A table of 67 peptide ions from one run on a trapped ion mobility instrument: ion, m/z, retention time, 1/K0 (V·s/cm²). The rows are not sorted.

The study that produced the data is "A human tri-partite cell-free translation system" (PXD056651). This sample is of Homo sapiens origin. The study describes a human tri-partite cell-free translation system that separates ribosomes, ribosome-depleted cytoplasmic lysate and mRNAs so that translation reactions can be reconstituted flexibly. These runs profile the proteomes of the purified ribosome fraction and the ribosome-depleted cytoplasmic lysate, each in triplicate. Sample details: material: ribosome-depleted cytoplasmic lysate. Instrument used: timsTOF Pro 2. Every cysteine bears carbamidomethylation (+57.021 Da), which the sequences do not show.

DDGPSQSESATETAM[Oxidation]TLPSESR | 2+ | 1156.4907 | 42.8 min | 1.195
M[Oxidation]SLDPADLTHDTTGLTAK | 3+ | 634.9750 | 64.7 min | 0.925
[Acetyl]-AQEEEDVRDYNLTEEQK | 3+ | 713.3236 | 51.9 min | 0.911
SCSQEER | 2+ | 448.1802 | 1.4 min | 0.769
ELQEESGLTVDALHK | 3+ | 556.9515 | 52.4 min | 0.858
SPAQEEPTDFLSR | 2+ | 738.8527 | 57.9 min | 0.997
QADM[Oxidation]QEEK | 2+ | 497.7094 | 3.2 min | 0.829
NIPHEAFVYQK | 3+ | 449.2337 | 41.6 min | 0.724
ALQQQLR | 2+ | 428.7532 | 19.3 min | 0.777
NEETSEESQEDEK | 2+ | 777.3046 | 9.3 min | 0.971
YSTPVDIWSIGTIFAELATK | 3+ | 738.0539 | 106.1 min | 0.969
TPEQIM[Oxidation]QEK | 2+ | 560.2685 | 14.7 min | 0.874
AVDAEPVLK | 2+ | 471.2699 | 36.8 min | 0.833
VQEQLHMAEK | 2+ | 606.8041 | 19.7 min | 0.911
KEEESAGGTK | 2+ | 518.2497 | 0.1 min | 0.795
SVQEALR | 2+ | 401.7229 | 19.2 min | 0.725
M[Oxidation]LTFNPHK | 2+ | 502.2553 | 25.9 min | 0.835
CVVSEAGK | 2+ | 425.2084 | 13.7 min | 0.768
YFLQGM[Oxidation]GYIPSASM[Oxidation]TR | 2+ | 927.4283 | 69.9 min | 1.105
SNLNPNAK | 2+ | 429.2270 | 10.6 min | 0.765
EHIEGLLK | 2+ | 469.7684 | 35.5 min | 0.818
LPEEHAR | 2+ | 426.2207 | 9.5 min | 0.778
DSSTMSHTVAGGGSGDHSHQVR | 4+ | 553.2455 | 12.6 min | 0.827
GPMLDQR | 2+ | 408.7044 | 19.6 min | 0.745
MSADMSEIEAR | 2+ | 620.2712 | 44.1 min | 0.926
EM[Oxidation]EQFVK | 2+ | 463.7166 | 21.0 min | 0.835
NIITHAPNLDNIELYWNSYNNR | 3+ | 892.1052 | 92.2 min | 0.968
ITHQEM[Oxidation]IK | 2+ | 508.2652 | 9.4 min | 0.861
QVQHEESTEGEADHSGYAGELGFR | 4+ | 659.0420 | 43.0 min | 0.913
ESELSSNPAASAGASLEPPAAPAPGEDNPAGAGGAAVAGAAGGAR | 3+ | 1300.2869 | 75.3 min | 1.178
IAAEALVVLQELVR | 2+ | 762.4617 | 105.0 min | 1.106
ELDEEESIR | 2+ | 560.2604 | 29.1 min | 0.855
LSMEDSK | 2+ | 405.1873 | 15.7 min | 0.745
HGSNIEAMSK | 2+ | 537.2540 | 12.4 min | 0.849
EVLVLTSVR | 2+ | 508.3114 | 62.9 min | 0.865
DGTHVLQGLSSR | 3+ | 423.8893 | 39.5 min | 0.757
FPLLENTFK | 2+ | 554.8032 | 79.5 min | 0.878
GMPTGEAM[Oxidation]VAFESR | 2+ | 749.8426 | 54.6 min | 0.982
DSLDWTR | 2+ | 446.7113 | 42.5 min | 0.784
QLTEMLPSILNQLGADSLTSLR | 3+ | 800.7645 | 105.1 min | 1.041
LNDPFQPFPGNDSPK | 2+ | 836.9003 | 72.3 min | 1.058
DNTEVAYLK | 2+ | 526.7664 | 41.6 min | 0.849
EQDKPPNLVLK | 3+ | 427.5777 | 40.2 min | 0.772
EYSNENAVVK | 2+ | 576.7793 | 20.1 min | 0.874
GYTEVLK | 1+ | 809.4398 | 64.8 min | 1.145
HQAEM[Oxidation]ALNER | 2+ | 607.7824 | 10.8 min | 0.897
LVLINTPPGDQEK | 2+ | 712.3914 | 59.0 min | 0.967
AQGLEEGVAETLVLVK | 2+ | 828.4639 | 90.6 min | 1.157
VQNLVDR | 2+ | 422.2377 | 20.8 min | 0.762
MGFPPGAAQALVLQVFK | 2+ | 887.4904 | 104.8 min | 1.134
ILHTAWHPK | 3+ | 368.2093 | 21.1 min | 0.718
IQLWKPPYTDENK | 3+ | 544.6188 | 61.1 min | 0.857
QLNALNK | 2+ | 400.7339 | 18.7 min | 0.740
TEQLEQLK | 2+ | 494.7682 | 28.7 min | 0.824
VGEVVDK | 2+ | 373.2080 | 14.0 min | 0.707
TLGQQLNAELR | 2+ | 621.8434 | 53.0 min | 0.915
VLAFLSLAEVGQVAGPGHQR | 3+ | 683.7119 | 95.5 min | 0.947
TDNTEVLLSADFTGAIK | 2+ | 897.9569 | 89.4 min | 1.195
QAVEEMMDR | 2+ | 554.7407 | 33.9 min | 0.869
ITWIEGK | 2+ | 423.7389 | 47.4 min | 0.762
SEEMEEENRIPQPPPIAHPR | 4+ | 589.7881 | 51.6 min | 0.869
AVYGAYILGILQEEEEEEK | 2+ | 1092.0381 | 104.2 min | 1.354
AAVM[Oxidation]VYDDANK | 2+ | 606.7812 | 27.2 min | 0.888
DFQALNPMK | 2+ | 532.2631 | 62.8 min | 0.835
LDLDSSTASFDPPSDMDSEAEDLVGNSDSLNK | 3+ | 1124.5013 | 93.9 min | 1.080
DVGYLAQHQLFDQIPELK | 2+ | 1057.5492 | 93.2 min | 1.201
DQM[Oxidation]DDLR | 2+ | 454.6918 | 13.2 min | 0.782